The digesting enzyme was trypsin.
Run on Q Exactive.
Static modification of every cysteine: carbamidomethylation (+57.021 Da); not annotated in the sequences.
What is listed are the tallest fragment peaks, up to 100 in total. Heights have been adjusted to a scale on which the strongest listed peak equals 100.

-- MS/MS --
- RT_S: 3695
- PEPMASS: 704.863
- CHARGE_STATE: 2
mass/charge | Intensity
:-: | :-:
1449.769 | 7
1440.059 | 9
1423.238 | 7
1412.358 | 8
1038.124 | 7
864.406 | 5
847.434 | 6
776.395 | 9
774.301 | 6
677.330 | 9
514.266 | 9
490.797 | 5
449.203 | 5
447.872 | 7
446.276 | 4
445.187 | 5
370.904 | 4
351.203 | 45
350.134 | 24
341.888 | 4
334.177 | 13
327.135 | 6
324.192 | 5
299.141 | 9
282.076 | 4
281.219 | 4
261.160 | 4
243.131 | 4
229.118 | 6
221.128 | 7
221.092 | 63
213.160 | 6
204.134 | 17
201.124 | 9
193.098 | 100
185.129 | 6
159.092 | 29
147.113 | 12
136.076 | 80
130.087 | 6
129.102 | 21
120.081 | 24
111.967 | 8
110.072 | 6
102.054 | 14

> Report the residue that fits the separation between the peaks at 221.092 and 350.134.
Between the peaks lies a gap of 129.042, matching glutamate (E), for which the residue mass is 129.043.

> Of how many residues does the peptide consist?
Length: 12 residues.

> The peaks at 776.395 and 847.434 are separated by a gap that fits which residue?
Observed 71.039, residue mass 71.037, matched to alanine (A).

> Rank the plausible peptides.
  GYEVLAVYYFGK (prob. 99%)

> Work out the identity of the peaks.
102.054 -> imm E; 120.081 -> imm F; 129.102 -> y1-H2O; 130.087 -> y1-NH3; 136.076 -> imm Y; 147.113 -> y1; 185.129 -> internal-LA; 193.098 -> a2; 201.124 -> internal-EV-CO; 204.134 -> y2; 213.160 -> internal-VL; 221.092 -> b2; 229.118 -> internal-EV; 299.141 -> internal-YY-CO; 327.135 -> internal-YY; 334.177 -> y3-NH3; 350.134 -> b3; 351.203 -> y3; 449.203 -> b4; 514.266 -> y4; 677.330 -> y5; 776.395 -> y6; 847.434 -> y7

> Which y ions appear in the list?
y1, y2, y3, y4, y5, y6 and y7.